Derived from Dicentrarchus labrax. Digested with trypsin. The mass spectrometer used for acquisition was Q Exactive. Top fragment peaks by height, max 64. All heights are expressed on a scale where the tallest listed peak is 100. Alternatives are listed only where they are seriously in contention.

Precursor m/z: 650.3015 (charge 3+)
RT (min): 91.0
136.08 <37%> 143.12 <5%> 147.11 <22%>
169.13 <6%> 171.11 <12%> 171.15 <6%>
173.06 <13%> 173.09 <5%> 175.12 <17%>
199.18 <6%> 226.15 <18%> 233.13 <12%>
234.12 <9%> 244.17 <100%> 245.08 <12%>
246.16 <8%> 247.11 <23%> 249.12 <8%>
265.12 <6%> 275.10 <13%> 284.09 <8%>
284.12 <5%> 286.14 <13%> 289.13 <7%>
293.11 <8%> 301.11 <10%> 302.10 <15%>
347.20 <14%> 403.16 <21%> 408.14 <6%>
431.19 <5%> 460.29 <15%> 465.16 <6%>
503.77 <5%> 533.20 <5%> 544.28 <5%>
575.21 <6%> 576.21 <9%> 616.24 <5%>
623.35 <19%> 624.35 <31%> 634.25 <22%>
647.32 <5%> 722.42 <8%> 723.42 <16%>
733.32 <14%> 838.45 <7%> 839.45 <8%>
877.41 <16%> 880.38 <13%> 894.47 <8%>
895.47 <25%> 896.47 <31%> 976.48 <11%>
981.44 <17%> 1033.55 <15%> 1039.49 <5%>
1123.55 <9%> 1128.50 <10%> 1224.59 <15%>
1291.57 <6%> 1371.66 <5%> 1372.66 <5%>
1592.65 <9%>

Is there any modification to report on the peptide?
Yes. Modification entry: carbamidomethylation on C12.

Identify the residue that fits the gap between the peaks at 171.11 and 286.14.
Difference 115.03, in line with aspartate (D) (residue mass 115.03).

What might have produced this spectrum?
IGDEYFTFVTEC(cam)KDPK, strong

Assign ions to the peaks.
136.08 → Imm-Y
143.12 → a2
147.11 → y1
171.11 → b2
226.15 → y2-H2O
244.17 → y2
284.09 → internal GDE-H2O
286.14 → b3
302.10 → internal GDE
408.14 → internal DEY
465.16 → internal GDEY
533.20 → internal EC(cam)KD
647.32 → y5
877.41 → y7
976.48 → y8
1123.55 → y9
1224.59 → y10
1371.66 → y11
1372.66 → y11 13C

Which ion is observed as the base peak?
At m/z 244.17: y2, corresponding to the last 2 residues (PK), charge 1+.

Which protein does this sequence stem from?
T-complex protein 1 subunit gamma (cct3, A0A8P4GF24), residues 354 to 369.

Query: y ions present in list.
y1, y2, y5, y7, y8, y9, y10 and y11.

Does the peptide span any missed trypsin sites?
Count: 1. Location: after K13.